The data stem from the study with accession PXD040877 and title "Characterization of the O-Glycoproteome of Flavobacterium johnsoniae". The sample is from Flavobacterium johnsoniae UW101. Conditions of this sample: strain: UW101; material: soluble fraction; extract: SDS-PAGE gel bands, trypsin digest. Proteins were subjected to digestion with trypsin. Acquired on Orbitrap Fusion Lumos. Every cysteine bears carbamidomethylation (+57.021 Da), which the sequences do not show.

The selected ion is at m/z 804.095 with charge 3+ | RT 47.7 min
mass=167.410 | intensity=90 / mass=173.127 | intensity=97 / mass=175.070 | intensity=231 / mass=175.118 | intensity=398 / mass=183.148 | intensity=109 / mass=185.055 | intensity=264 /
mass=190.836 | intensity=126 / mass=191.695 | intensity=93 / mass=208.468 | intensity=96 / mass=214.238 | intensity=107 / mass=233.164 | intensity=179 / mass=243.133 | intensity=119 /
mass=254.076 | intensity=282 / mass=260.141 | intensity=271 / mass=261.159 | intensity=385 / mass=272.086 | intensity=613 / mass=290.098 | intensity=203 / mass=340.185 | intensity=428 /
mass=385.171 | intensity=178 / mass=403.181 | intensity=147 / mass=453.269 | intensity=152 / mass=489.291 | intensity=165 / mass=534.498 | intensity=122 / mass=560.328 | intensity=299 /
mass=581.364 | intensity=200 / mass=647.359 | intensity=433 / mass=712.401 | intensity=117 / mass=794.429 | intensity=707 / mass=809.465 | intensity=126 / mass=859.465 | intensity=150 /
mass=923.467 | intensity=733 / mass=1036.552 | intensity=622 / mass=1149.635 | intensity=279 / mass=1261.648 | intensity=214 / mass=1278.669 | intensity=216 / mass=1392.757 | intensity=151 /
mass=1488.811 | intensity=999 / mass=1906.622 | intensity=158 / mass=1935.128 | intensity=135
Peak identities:
- y1, 175.118
- y3, 489.291
- y4, 560.328
- y5, 647.359
- y6, 794.429
- y7, 923.467
- y8, 1036.552
- y9, 1149.635
- y10, 1278.669
- y12, 1488.811
- b3, 290.098
- b4, 403.181
- b11, 1261.648
- b2-H2O, 185.055
- b3-H2O, 272.086
- b4-H2O, 385.171
- a2, 175.070
- internal-LF-CO, 233.164
- internal-LE, 243.133
- internal-MK, 260.141
- internal-LF, 261.159
- internal-PLE, 340.185
- internal-PLEI, 453.269
Best match: DSSLFLMKPLEILEFSAWKR
Posterior probability: 99%
PTMs: none
Molecular formula: C113H176N26O30S
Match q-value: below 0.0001
Protein match: Uncharacterized protein (Fjoh_4722, A5FAP9)
Observed mass: 2409.263 Da